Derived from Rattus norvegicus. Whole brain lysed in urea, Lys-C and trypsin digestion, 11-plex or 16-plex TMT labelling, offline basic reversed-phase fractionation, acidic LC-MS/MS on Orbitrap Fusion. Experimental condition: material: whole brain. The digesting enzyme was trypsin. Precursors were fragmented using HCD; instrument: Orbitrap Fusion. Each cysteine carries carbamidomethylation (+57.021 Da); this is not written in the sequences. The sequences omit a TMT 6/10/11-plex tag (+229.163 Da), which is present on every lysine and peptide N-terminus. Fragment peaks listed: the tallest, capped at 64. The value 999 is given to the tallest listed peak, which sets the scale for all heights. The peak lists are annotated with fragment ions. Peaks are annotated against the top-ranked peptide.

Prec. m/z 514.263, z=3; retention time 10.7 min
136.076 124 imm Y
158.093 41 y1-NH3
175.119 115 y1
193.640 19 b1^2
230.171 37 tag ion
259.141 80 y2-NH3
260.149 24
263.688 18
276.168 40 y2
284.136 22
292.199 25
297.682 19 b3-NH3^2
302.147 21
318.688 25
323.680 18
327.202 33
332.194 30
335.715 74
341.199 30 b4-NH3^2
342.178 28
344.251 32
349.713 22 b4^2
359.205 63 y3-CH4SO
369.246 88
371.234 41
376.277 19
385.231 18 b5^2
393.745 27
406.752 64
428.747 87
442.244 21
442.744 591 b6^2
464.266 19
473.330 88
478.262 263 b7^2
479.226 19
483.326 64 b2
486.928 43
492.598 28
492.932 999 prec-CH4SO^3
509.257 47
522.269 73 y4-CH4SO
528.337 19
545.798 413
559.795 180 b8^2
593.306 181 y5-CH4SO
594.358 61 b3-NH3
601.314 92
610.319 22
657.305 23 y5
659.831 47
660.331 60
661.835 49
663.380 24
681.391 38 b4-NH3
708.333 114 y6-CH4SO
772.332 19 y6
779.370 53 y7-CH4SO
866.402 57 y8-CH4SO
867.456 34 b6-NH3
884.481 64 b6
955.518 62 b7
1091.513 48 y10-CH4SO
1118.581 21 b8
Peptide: RPQSADAYM[Oxidation]TR
Reliability: confident, 99%
Modifications: oxidation on M9 | Chemical formula: C61[13C]4H106N19[15N]O21S | Calculated mass: 1539.7667 Da | Bonds covered: 9 of 10 | Protein match: WD repeat domain 47 (Wdr47, G3V9M3)